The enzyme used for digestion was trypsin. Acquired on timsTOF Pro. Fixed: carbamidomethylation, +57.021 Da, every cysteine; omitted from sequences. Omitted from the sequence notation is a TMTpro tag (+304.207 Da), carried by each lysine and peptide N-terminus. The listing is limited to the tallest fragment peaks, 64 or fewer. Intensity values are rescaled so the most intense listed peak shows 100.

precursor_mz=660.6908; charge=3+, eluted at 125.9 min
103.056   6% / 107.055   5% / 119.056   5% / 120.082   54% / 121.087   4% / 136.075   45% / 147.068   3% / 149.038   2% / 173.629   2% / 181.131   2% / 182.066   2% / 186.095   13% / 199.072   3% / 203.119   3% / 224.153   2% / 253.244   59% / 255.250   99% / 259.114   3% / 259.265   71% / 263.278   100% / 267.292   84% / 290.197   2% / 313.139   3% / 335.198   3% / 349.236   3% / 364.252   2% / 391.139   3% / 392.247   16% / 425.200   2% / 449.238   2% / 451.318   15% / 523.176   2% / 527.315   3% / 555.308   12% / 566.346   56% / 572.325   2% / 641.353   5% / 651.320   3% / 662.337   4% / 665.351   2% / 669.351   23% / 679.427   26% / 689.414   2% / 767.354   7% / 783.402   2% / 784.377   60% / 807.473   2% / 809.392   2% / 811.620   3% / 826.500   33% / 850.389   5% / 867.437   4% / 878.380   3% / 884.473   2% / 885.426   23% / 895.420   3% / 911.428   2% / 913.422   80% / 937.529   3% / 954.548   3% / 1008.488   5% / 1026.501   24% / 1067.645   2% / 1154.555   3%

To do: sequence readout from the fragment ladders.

At charge 3+, a precursor m/z of 660.6908 gives a neutral mass of 1979.051 Da.

y ions in order from the C-terminus, measured from water plus a proton (19.018):
y1 451.318: +432.300 = K(+304.21)
y2 566.346: +115.028 = D
y3 679.427: +113.081 = L/I
y4 826.500: +147.073 = F
y5 954.548: +128.048 = Q
y6 1067.645: +113.097 = L/I
Going from the last y ion to the whole peptide (MH+): 912.41 = a gap (residues unknown)

b series, read from the N-terminus, beginning at a proton (1.007):
b1 392.247: +391.240 = S with the terminal +304.21
b2 555.308: +163.061 = Y
b3 669.351: +114.043 = N
b4 784.377: +115.026 = D
b5 913.422: +129.045 = E
b6 1026.501: +113.079 = L/I
b7 1154.555: +128.054 = Q

The matched sequence, SYNDELQFLDK, has a theoretical mass of 1979.050 Da. Telling L from I takes more than these masses.

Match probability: 99%
Peak labels: 120.082 immonium F, 121.087 immonium F M+1, 136.075 immonium Y, 364.252 a1, 392.247 b1, 451.318 y1, 527.315 a2, 555.308 b2, 566.346 y2, 641.353 a3, 669.351 b3, 679.427 y3, 767.354 b4-17, 784.377 b4, 826.500 y4, 885.426 a5, 895.420 b5-18, 913.422 b5, 937.529 y5-17, 954.548 y5, 1008.488 b6-18, 1026.501 b6, 1067.645 y6, 1154.555 b7